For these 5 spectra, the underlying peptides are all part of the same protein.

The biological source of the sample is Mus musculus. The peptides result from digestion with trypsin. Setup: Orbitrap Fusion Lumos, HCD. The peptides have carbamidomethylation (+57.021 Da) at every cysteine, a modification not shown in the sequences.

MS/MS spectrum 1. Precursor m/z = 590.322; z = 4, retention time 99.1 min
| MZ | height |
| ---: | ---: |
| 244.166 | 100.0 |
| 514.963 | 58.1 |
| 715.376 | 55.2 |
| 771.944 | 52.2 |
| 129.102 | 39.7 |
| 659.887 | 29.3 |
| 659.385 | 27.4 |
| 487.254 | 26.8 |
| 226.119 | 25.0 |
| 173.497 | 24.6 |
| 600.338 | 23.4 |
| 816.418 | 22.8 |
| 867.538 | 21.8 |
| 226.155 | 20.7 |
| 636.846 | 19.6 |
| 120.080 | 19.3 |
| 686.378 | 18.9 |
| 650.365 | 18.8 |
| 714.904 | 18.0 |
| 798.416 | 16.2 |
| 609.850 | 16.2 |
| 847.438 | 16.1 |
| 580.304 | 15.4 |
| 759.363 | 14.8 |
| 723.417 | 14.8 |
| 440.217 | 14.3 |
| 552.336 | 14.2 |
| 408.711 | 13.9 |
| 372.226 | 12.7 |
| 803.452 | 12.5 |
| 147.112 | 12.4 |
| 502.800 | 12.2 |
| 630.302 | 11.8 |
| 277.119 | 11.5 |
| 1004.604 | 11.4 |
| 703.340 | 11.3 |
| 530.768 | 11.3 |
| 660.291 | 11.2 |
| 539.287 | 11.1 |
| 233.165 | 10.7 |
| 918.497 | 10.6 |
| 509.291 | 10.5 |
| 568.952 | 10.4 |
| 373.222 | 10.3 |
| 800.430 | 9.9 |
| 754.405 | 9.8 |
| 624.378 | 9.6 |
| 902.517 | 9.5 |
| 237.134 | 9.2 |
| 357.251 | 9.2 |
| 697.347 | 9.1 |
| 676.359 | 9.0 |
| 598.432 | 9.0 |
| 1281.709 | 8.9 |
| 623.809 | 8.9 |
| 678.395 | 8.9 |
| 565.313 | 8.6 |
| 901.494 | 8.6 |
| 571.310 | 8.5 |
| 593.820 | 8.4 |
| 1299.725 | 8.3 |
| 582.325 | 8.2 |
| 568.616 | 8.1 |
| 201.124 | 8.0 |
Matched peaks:
y1 +K 147.112
y2 +P 244.166
y3 +I 357.251
y5 +LK 598.432
y8 +GPD 867.538
y9 +H 1004.604
y9^2 502.800
y10^2 +V 552.336
y11^2 +D 609.850
y12^2 +V 659.385
y13^2 +Q 723.417
y14^2 +P 771.944
y14^3 514.963
b4 372.226
b5 +D 487.254
b6 +I 600.338
b7 +D 715.376
b8 +T 816.418
b8^2 408.711
y1-H2O 129.102
y2-H2O 226.155
y13-NH3^2 714.904
b6-H2O 582.325
b7-H2O 697.347
b8-H2O 798.416
PQ internal 226.119
VH internal 237.134
PQVD internal 440.217
PQVDV internal 539.287
y12^2 iso1 659.887
What it could be:
1) GSKVDIDTPQVDVHGPDLKIPK [very strong]

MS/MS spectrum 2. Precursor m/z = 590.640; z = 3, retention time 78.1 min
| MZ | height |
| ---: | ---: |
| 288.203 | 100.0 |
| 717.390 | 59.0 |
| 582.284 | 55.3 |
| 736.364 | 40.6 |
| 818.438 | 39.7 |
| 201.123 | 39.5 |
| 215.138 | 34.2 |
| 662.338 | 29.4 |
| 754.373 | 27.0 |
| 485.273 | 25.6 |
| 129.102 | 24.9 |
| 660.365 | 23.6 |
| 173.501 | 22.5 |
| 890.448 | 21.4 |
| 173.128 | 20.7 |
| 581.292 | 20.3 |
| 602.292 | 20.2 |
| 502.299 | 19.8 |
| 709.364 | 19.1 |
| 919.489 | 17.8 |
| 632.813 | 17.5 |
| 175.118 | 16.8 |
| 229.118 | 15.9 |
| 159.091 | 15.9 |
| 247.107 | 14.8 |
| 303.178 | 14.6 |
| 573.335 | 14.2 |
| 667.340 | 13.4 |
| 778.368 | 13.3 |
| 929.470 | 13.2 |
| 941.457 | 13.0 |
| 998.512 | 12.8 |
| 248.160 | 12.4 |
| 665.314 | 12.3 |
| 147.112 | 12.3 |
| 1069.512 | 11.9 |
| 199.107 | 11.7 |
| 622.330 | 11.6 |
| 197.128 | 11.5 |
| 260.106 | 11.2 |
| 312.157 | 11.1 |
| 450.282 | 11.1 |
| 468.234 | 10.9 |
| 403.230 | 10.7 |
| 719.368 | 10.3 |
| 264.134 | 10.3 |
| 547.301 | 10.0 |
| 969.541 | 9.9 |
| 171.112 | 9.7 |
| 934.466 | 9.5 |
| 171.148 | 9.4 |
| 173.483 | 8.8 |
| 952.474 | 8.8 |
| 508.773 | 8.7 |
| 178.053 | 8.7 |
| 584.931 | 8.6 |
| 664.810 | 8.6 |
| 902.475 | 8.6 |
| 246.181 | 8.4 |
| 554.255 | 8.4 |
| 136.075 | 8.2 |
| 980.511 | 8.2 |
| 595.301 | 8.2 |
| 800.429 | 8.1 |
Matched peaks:
y1 +R 175.118
y2 +I 288.203
y3 +D 403.230
y4 +V 502.299
y5 +A 573.335
y6 +S 660.365
y7 +G 717.390
y8 +T 818.438
y9 +T 919.489
y10^2 +P 508.773
b8 667.340
b9 +S 754.373
b11 +PT 952.474
y4-NH3 485.273
y8-H2O 800.429
b9-H2O 736.364
b11-H2O 934.466
AV internal 171.112
PT internal 199.107
DI-CO internal 201.123
DI internal 229.118
What it could be:
1) LPSGSGPASPTTGSAVDIR [very strong]

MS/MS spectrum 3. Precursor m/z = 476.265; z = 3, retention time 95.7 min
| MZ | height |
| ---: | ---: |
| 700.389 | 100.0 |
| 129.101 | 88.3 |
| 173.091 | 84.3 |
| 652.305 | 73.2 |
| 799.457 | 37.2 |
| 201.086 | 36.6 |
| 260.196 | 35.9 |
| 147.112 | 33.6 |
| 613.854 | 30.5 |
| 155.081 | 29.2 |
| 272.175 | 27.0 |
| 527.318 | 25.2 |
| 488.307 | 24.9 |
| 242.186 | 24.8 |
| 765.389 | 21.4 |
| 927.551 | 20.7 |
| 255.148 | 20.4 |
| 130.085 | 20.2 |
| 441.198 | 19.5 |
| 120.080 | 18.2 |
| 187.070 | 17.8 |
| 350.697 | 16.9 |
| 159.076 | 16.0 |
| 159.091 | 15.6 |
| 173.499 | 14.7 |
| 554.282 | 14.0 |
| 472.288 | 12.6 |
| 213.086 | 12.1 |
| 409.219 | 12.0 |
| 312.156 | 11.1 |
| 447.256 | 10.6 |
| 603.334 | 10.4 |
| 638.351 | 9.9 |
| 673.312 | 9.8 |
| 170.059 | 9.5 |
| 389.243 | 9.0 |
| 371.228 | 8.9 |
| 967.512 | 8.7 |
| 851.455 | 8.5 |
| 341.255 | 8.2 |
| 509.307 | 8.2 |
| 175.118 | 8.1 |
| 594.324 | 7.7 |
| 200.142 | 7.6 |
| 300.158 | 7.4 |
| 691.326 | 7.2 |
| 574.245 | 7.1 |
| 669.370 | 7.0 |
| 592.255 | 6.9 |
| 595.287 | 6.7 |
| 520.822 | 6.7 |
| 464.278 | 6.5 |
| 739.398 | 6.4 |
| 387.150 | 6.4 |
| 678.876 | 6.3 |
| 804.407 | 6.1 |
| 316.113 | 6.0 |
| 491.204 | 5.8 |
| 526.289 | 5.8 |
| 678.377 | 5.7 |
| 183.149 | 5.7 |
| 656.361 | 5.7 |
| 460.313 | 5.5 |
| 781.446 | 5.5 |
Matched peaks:
y1 +K 147.112
y2 +L 260.196
y3 +E 389.243
y4 +V 488.307
y5 +D 603.334
y6 +P 700.389
y6^2 350.697
y7 +V 799.457
y8 +K 927.551
y8^2 464.278
y9^2 +I 520.822
y11^2 +GE 613.854
y12^2 +E 678.377
b2 +AE 201.086
b4 +GE 387.150
y1-H2O 129.101
y1-NH3 130.085
y2-H2O 242.186
y3-H2O 371.228
y7-H2O 781.446
y12-H2O^2 669.370
a2 173.091
EG-CO internal 159.076
EG internal 187.070
PD internal 213.086
GEI internal 300.158
VPD internal 312.156
EGE internal 316.113
IKV internal 341.255
PDVE internal 441.198
PDVEL internal 554.282
y12^2 iso1 678.876
What it could be:
1) AEGEIKVPDVELK [very strong]

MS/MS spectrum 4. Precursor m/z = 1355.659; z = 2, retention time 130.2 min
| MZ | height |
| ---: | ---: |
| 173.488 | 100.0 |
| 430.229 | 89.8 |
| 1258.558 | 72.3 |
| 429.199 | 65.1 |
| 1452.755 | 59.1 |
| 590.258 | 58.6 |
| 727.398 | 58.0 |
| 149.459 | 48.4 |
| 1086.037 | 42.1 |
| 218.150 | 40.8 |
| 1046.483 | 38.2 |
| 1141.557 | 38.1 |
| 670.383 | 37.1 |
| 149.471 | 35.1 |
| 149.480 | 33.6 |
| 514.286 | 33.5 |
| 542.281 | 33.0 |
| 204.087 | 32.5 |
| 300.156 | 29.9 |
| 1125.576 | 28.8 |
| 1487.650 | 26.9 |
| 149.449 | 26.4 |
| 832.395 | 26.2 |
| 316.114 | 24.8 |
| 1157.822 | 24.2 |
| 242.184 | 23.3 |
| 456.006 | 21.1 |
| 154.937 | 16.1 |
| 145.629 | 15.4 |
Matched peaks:
y2 +AK 218.150
y4 +PD 430.229
y5 +C 590.258
y7 +LE 832.395
y9 +VD 1046.483
y11 +PD 1258.558
y21^2 1141.557
b3 +LEG 300.156
b4 +E 429.199
b5 +L 542.281
b6 +K 670.383
b7 +G 727.398
b11 1125.576
b14 +VEV 1452.755
a5 514.286
LK internal 242.184
EGE internal 316.114
What it could be:
1) LEGELKGPSVDVEVPDVDLECPDAK [very strong]

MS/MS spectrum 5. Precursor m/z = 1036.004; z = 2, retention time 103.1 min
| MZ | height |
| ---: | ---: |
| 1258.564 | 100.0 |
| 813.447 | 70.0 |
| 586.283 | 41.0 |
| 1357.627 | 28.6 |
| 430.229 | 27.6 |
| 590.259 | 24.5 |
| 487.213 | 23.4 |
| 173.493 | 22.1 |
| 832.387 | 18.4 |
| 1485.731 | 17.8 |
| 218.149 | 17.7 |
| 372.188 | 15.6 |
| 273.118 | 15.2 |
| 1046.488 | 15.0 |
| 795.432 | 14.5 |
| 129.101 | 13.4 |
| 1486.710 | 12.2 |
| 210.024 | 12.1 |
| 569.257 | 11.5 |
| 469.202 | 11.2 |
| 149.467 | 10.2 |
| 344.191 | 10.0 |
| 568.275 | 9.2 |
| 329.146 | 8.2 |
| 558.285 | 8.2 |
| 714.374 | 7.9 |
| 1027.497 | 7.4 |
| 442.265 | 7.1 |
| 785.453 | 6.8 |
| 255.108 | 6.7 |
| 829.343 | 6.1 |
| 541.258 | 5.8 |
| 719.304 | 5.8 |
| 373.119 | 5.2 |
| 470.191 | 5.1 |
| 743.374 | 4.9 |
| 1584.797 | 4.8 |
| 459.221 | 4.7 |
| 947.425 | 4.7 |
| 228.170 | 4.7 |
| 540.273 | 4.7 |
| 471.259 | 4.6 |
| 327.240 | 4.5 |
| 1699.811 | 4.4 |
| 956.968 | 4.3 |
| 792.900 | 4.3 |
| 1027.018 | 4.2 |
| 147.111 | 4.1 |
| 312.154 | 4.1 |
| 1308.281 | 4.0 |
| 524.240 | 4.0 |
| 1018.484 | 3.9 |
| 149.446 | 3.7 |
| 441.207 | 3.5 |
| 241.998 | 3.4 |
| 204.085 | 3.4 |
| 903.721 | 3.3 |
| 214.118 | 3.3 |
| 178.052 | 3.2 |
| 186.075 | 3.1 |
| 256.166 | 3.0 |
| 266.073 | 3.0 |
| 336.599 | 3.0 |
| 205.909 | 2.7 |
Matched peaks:
y1 +K 147.111
y2 +A 218.149
y4 +PD 430.229
y5 +C 590.259
y6 +E 719.304
y7 +L 832.387
y8 +D 947.425
y9 +V 1046.488
y11 +PD 1258.564
y12 +V 1357.627
y13 +K 1485.731
y13^2 743.374
y14 +V 1584.797
y14^2 792.900
y15 +D 1699.811
y17^2 +NV 956.968
b3 +GTN 273.118
b4 +V 372.188
b5 +D 487.213
b6 +V 586.283
b7 +K 714.374
b8 +V 813.447
y1-H2O 129.101
b3-H2O 255.108
b5-H2O 469.202
b5-NH3 470.191
b6-H2O 568.275
b6-NH3 569.257
b8-H2O 795.432
a4 344.191
a5 459.221
a6 558.285
a8 785.453
p-NH3^2 1027.497
NV internal 214.118
VK internal 228.170
VPD internal 312.154
VKV internal 327.240
NVD internal 329.146
CPD internal 373.119
VDVK internal 442.265
What it could be:
1) GTNVDVKVPDVDLECPDAK [very strong]

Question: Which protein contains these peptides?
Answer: AHNAK nucleoprotein (Ahnak, E9Q616).